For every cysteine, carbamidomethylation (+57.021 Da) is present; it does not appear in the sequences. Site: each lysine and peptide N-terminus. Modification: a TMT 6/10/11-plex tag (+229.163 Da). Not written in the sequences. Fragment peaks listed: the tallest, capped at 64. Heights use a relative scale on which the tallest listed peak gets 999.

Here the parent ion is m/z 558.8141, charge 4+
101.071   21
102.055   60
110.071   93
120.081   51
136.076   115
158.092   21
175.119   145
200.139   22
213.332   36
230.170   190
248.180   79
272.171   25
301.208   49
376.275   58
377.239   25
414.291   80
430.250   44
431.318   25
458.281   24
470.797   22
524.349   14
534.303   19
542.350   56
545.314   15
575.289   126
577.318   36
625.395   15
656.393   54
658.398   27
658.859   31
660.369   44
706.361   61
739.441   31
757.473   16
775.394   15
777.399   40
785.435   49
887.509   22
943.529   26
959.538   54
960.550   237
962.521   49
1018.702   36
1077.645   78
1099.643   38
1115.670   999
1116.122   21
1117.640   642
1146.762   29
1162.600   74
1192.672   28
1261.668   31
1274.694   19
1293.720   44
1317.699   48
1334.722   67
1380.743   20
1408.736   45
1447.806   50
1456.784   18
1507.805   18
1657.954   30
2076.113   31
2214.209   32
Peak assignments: {"101.071": "immonium Q", "102.055": "immonium E", "158.092": "y1-NH3", "175.119": "y1", "230.170": "whole tag", "301.208": "b1", "414.291": "b2", "542.350": "b3", "575.289": "y4", "656.393": "b4", "658.859": "y9-H2O++", "785.435": "b5", "1317.699": "y9-NH3", "1334.722": "y9", "1447.806": "y10", "1657.954": "b11"}
Suggested sequence: AIQNEISSLKDERDR
Conf.: very strong
PTMs: only the fixed ones | Precursor mass error: -0.1 ppm | Share of listed intensity explained: 23% | Bond coverage: 8 of 14 | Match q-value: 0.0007 | Source protein: Isoform 8 of Plectin (PLEC, Q15149-8) | Residues: 6-20 | Species: Homo sapiens | Precursor neutral mass: 2231.227 Da | Order not shown by the fragments: S7-D11, E12-D14

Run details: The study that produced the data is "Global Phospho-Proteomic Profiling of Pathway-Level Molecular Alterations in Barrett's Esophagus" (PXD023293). Sample origin: Homo sapiens. Recorded for this sample: material: esophageal biopsy; multiplexed: Barrett's esophagus, paired adjacent normal and non-Barrett's control biopsies. The proteins had been digested by trypsin. Data acquired on Q Exactive HF-X. The software merged each recognised isotope cluster into one peak at charge 1.